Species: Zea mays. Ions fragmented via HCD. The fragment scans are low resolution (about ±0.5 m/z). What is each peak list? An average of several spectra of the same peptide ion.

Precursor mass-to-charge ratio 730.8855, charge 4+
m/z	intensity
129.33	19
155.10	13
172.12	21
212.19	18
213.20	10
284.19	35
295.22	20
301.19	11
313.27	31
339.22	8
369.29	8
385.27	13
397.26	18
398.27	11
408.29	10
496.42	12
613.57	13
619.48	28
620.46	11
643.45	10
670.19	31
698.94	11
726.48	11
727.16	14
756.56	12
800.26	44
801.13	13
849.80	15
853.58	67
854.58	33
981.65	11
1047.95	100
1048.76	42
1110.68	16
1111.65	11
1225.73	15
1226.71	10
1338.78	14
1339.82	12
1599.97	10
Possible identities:
1. GNETPNTIPADLVFIIDEKPHPVFTR (prob. 99%)
Modifications: none
Chemical formula: C133H206N34O40
Calculated mass: 2919.5131 Da
Intensity explained: 70%
Backbone bonds with an ion: 13 of 25
Residues the ladder does not order: G1-N2, T4-I8, P9-L12, F14-I15, P22-V23, F24-R26
Identified fragments: {"y3^2+": 212.19, "y5": 619.48, "y6": 756.56, "y7": 853.58, "y8": 981.65, "y9": 1110.68, "y10": 1225.73, "y10^2+": 613.57, "y11": 1338.78, "y11^2+": 670.19, "y13^2+": 800.26, "y14^2+": 849.80, "y18^2+": 1047.95, "y18^3+": 698.94, "b2": 172.12, "b3": 301.19, "b2-17": 155.10, "b3-17": 284.19, "b4-17": 385.27, "y5 isotope": 620.46, "y7 isotope": 854.58, "y9 isotope": 1111.65, "y10 isotope": 1226.71, "y11 isotope": 1339.82}